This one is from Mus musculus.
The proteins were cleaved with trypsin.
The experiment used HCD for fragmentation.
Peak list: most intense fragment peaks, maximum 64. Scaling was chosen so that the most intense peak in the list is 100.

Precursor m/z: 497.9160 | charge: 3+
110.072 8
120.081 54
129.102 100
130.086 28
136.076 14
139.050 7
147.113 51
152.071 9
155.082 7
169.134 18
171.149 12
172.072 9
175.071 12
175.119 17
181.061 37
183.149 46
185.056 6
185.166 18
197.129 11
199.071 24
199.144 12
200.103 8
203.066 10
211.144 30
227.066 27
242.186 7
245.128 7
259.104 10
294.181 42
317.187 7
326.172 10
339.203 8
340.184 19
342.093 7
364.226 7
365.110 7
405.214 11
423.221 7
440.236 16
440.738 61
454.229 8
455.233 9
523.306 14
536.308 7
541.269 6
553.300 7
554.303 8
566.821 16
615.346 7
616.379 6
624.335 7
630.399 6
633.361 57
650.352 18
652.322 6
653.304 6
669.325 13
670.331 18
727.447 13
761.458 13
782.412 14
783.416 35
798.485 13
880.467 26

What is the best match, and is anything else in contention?
EDDSGNLKPLEFK - 99%

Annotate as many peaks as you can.
147.113 y1+ | 294.181 y2+ | 423.221 y3+ | 536.308 y4+ | 633.361 y5+ | 317.187 y5++ | 761.458 y6+ | 523.306 y9++ | 566.821 y10++ | 624.335 y11++ | 129.102 y1-H2O+ | 130.086 y1-NH3+ | 405.214 y3-H2O+ | 615.346 y5-H2O+ | 227.066 b2-H2O+ | 342.093 b3-H2O+ | 259.104 int. SGN | 340.184 int. PLE | 120.081 immonium F

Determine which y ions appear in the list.
y1, y2, y3, y4, y5, y6, y9, y10 and y11.

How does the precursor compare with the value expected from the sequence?
Compared with the calculated m/z (497.9157), the error amounts to +0.6 ppm.